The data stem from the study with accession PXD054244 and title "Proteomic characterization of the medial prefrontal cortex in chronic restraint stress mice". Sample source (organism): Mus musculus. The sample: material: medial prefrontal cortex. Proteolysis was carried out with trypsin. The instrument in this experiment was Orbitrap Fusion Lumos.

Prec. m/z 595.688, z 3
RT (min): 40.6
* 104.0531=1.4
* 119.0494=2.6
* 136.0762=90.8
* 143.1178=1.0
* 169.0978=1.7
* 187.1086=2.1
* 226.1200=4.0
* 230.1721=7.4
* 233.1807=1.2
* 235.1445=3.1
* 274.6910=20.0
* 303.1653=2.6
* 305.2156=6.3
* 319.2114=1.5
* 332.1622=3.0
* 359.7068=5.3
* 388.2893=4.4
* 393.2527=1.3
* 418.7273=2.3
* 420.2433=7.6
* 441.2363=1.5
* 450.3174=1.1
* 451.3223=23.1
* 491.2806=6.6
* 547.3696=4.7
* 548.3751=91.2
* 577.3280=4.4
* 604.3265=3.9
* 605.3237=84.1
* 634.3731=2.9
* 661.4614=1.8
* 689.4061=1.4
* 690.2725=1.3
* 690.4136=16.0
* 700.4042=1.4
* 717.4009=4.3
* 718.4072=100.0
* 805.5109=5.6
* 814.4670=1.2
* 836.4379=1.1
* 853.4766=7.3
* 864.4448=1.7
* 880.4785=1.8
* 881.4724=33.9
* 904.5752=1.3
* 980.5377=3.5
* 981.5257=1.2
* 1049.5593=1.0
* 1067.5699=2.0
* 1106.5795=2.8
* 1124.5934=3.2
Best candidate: [TMTpro]-DANLYVSGLPK[TMTpro]
Conf.: 0.99
Matched intensity: 89% | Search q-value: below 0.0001
Fragment matches: [(718.4072, "b4"), (548.3751, "y2"), (136.0762, "immonium Y"), (605.3237, "b3"), (881.4724, "b5"), (451.3223, "y1"), (274.6910, "y2^2"), (690.4136, "a4"), (420.2433, "b1"), (853.4766, "a5"), (491.2806, "b2"), (305.2156, "cleaved tag"), (805.5109, "y5"), (577.3280, "a3"), (980.5377, "b6"), (1124.5934, "b8"), (1106.5795, "b8-H2O"), (187.1086, "internal VS"), (1067.5699, "b7"), (661.4614, "y3"), (169.0978, "internal VS-H2O"), (864.4448, "b5-NH3"), (700.4042, "b4-H2O"), (904.5752, "y6"), (1049.5593, "b7-H2O")]